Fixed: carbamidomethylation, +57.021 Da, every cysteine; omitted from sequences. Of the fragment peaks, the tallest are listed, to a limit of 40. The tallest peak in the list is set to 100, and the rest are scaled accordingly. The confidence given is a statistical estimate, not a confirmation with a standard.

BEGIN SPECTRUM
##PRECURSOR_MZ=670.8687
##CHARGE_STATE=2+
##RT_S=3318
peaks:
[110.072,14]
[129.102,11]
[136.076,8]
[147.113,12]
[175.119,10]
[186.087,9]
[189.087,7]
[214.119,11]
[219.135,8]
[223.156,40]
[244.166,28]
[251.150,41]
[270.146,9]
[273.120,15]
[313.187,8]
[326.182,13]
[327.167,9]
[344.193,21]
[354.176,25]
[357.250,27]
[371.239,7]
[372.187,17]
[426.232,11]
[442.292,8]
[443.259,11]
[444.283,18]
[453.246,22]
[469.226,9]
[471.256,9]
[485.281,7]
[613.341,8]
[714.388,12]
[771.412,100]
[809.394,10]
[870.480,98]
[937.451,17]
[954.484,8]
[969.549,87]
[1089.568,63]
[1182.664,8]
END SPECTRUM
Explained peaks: y_1 +R at 175.119, y_3 +PV at 371.239, y_4 +N at 485.281, y_5 +Q at 613.341, y_6 +T at 714.388, y_7 +G at 771.412, y_8 +V at 870.480, y_9 +V at 969.549, y_12 +GGV at 1182.664, b_4 at 273.120, b_5 +V at 372.187, b_6 +V at 471.256, b_5-H2O at 354.176, b_6-H2O at 453.246, a_5 at 344.193, a_6 at 443.259, int GGV at 214.119, int GGVV at 313.187
Best match: GTGGVVVGTQNPVR [0.99]
Modifications: none
Formula: C56H97N19O19
Theoretical neutral mass: 1339.7208 Da
Mass error: +1.5 ppm
Share of listed intensity explained: 56%
Measured neutral mass: 1339.723 Da
Stretches of unproven order: G1-T2, P12-V13

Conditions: The peptides come from proteins digested with trypsin. Fragment ions were generated by HCD.